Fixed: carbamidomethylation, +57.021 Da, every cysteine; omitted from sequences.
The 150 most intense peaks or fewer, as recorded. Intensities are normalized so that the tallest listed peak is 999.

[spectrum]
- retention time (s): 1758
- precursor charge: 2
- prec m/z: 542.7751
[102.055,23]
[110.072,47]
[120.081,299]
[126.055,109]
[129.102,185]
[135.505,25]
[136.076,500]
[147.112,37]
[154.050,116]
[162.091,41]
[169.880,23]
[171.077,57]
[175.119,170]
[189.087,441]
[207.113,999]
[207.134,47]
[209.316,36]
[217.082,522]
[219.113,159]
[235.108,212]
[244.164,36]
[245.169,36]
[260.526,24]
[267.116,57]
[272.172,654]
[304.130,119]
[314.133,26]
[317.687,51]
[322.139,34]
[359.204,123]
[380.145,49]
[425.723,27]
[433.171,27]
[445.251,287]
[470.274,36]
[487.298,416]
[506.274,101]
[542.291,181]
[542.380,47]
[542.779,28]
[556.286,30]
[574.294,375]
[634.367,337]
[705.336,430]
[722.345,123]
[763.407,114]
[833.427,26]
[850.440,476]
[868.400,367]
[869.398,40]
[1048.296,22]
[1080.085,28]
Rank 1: SFSEFPSRK
Probability correct: 0.99
Modifications: none; Formula: C49H73N13O15; Precursor mass error: +0.7 ppm; Backbone bonds with an ion: 5 of 8; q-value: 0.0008; Protein: Superkiller complex protein 2 (SKIC2, Q15477); Position in protein: 769-777; Residues whose order the peaks leave open: S1-F2, P6-R8
Ion assignments:
imm E: 102.055
imm F: 120.081
y1-H2O: 129.102
y1: 147.112
a2: 207.113
b2: 235.108
b3-H2O: 304.130
y5++: 317.687
b3: 322.139
y7++: 425.723
b4-H2O: 433.171
y4-NH3: 470.274
y4: 487.298
y5: 634.367
y6: 763.407
y7: 850.440
Likely also present: SEYMEGNVR/2 at m/z 542.74, with y1 175.119, b2 217.082, b3 380.145, y4 445.251, y5 574.294, y6 705.336, y7 868.400

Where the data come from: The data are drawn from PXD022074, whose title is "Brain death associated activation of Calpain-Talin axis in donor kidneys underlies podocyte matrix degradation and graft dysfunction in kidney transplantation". Biological source: Homo sapiens. The sample: run type: fraction series; material: kidney cortex biopsy, pooled; fraction: gel slice 06. The protease here was trypsin. The data come from Q Exactive HF.